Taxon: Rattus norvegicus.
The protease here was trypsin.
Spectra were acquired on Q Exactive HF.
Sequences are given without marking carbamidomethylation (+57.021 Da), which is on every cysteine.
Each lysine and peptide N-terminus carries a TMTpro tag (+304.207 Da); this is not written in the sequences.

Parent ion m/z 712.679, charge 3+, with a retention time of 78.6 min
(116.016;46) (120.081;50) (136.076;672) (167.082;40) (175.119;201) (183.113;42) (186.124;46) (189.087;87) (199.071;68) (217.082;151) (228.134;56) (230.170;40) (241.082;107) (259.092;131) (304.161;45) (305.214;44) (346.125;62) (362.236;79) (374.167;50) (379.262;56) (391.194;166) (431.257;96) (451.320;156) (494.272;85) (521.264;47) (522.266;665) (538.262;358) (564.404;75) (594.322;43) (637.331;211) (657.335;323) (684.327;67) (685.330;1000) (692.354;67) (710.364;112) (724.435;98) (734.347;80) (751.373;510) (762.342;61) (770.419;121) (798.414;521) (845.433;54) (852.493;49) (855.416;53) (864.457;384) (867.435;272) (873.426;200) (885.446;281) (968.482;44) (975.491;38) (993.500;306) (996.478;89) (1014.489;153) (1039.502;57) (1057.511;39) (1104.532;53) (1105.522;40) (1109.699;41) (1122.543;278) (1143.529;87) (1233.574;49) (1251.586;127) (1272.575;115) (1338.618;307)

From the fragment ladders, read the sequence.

The precursor at m/z 712.679, charge 3+, has a neutral mass of 2135.015 Da.

y series | from C-terminus | start H2O + H+ (19.018):
y1 175.119: +156.101 = R
y2 304.161: +129.042 = E
y3 391.194: +87.033 = S
y4 538.262: +147.068 = F
y5 637.331: +99.069 = V
y6 751.373: +114.042 = N
y7 864.457: +113.084 = L/I
y8 993.500: +129.043 = E
y9 1122.543: +129.043 = E
y10 1251.586: +129.043 = E
y11 1338.618: +87.032 = S
MH+ exceeds the last y ion by 797.40, corresponding to a stretch of undetermined residues

Starting from a proton (1.007), the b series reads from the N-terminus:
b1 362.236: +361.229 = G with the terminal +304.21
b2 522.266: +160.030 = C(+57.02)
b3 685.330: +163.064 = Y
b4 798.414: +113.084 = L/I
b5 885.446: +87.032 = S
b6 1014.489: +129.043 = E
b7 1143.529: +129.040 = E
b8 1272.575: +129.046 = E

GCYLSEEELNVFSER, calculated mass 2135.017 Da, is the peptide that was matched. The steps do not tell L from I, so the letters chosen there are not shown by the ladders.

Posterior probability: 99%
Interpreted peaks: b3 685.330, imm Y 136.076, b2 522.266, b4 798.414, y6 751.373, y7 864.457, y4 538.262, a3 657.335, y11 1338.618, y8 993.500, b5 885.446, y9 1122.543, b5-H2O 867.435, y5 637.331, y1 175.119, y3 391.194, b6 1014.489, int. SE 217.082, int. EE 259.092, y10 1251.586, a4 770.419, b8 1272.575, int. EE-H2O 241.082, b6-H2O 996.478, int. SE-CO 189.087, b7 1143.529, a2 494.272, y6-NH3 734.347, b1 362.236, int. SE-H2O 199.071, int. SEE 346.125, int. LN 228.134, y9-H2O 1104.532, imm F 120.081, y3-NH3 374.167, y10-H2O 1233.574, y2 304.161, whole tag 305.214, y9-NH3 1105.522, y8-H2O 975.491